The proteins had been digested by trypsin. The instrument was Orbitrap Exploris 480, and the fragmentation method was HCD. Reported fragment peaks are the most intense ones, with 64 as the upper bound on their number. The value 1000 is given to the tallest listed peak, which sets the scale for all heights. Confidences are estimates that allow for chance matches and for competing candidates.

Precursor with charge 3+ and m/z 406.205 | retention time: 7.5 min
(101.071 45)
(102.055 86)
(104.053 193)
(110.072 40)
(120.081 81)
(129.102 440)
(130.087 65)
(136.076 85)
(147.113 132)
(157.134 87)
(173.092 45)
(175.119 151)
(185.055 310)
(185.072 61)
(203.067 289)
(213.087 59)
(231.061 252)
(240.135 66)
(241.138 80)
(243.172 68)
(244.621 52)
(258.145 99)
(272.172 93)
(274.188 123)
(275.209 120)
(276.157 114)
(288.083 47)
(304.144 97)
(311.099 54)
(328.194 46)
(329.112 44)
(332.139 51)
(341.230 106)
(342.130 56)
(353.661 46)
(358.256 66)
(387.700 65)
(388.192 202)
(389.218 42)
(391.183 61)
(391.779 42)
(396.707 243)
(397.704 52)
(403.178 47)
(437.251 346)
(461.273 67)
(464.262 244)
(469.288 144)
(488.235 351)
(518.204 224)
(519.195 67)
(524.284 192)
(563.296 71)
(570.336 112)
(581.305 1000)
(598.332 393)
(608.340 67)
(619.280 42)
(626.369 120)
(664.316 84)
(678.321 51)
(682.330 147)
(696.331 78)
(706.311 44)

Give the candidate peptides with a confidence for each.
RLAQEMPDEK (0.99)

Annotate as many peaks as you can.
  581.305 b5-NH3
  129.102 y1-H2O
  598.332 b5
  488.235 y4
  104.053 Imm-M
  469.288 b4
  147.113 y1
  276.157 y2
  570.336 a5
  341.230 b3
  258.145 y2-H2O
  102.055 Imm-E
  130.087 y1-NH3
  391.183 y3
  342.130 PDE internal
  244.621 y4^2+
  101.071 Imm-Q
  619.280 y5

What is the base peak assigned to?
The ion observed at m/z 581.305 is b5-NH3. It represents the first 5 residues (RLAQE), charge 1+ after loss of ammonia.

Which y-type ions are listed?
y1, y2, y3, y4 and y5.

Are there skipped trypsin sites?
Yes, 1: after R1.

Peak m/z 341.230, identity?
m/z 341.230 is b3: the first 3 residues (RLA), charge 1+.